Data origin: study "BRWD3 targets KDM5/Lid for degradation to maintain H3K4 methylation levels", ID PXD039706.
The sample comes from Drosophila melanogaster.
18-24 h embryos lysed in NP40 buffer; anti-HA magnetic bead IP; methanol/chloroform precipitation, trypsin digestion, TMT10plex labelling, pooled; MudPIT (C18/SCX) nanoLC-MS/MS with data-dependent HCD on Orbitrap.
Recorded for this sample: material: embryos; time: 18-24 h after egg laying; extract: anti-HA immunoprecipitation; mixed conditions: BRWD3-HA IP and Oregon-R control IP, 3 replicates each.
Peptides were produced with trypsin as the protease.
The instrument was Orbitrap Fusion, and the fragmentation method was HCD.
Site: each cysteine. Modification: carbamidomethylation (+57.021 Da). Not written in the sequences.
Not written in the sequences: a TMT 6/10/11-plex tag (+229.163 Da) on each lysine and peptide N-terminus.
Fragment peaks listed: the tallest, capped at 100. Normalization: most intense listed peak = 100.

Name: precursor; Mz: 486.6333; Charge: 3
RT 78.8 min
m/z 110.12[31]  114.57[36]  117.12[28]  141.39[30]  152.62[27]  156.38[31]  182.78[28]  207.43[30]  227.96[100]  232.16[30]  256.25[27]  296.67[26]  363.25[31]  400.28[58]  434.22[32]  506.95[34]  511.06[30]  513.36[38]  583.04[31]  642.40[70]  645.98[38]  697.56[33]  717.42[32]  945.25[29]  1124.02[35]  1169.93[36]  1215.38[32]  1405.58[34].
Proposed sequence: AVIEVLSLQTR (confidence 90%)
Precursor error: -2.4 ppm; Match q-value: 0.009; Neutral mass: 1456.878 Da; Order not shown by the fragments: A1-V2, L6-R11
Identified fragments:
| m/z | ion |
|---|---|
| 400.28 | b2 |
| 513.36 | b3 |
| 642.40 | b4 |
| 717.42 | y6 |